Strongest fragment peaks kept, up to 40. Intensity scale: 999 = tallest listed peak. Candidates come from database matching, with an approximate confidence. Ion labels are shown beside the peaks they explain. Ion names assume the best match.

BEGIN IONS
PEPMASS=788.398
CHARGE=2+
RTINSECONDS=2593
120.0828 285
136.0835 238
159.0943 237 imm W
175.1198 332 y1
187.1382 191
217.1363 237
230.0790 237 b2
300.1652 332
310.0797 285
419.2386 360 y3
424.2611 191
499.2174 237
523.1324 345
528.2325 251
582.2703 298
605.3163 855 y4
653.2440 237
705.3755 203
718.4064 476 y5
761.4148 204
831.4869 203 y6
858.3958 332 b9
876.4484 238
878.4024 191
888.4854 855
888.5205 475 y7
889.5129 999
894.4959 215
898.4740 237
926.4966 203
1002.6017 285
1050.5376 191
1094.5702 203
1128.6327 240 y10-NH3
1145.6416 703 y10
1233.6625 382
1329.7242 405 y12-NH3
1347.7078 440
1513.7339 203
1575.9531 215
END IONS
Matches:
1. NDNSGSIGLLWLMR (0.99)
Elemental formula: C68H110N20O21S
Monoisotopic mass: 1574.7875 Da
Explained intensity: 37%
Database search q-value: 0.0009
Measured neutral mass: 1574.781 Da

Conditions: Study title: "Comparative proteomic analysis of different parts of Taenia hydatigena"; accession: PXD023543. The sample originates from Taenia hydatigena. The digesting enzyme was trypsin. Analysis was carried out on TripleTOF 5600.